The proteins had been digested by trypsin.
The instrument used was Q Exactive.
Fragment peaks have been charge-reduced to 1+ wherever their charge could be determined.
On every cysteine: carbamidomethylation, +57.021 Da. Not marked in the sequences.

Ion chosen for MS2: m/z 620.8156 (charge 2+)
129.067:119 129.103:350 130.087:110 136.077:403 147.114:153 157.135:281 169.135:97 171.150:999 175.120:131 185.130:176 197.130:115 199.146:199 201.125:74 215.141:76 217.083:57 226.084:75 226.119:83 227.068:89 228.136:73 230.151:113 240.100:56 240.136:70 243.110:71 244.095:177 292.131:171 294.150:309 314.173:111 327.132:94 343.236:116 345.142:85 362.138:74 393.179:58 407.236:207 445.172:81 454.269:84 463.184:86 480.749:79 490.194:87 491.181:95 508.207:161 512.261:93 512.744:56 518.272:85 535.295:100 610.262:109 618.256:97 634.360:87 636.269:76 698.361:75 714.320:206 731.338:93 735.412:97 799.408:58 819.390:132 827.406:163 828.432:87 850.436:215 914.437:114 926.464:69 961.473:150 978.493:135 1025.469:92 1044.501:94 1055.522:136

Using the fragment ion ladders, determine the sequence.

Taking the precursor at m/z 620.8156 with its charge of 2+, we get a neutral mass of 1239.617 Da.

Take water plus a proton (19.018) as the start and read the y series from the C-terminus:
y1 147.114: +128.096 = K
y2 294.150: +147.036 = M(+15.99)
y3 407.236: +113.086 = L/I
y4 535.295: +128.059 = Q
y5 698.361: +163.066 = Y
y6 799.408: +101.047 = T
y7 914.437: +115.029 = D
The whole peptide (MH+) lies 326.19 above the last y ion, matching a stretch of undetermined residues

Partial sequence: [326.19]DTYQLM(ox)K. L stands for leucine or isoleucine, which have the same mass.

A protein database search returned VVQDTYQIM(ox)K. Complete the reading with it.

The gap of 326.19 is VVQ, calculated 326.195.
Whole peptide: calculated 1239.617 Da, measured 1239.617.

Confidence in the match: 0.99
Fragment annotation: y1 +K at 147.11 | y2 +M(ox) at 294.15 | y3 +I at 407.24 | y4 +Q at 535.30 | y5 +Y at 698.36 | y6 +T at 799.41 | y7 +D at 914.44 | b2 +VV at 199.15 | y1-H2O at 129.10 | y1-NH3 at 130.09 | y2-CH4SO at 230.15 | y3-CH4SO at 343.24 | y4-NH3 at 518.27 | y5-CH4SO at 634.36 | y6-CH4SO at 735.41 | y7-CH4SO at 850.44 | y8-CH4SO at 978.49 | y8-NH3 at 1025.47 | y8-H2O(2+) at 512.74 | a2 at 171.15 | QDT-H2O internal at 327.13 | QDT internal at 345.14 | TYQ internal at 393.18 | QDTY internal at 508.21 | imm. Y at 136.08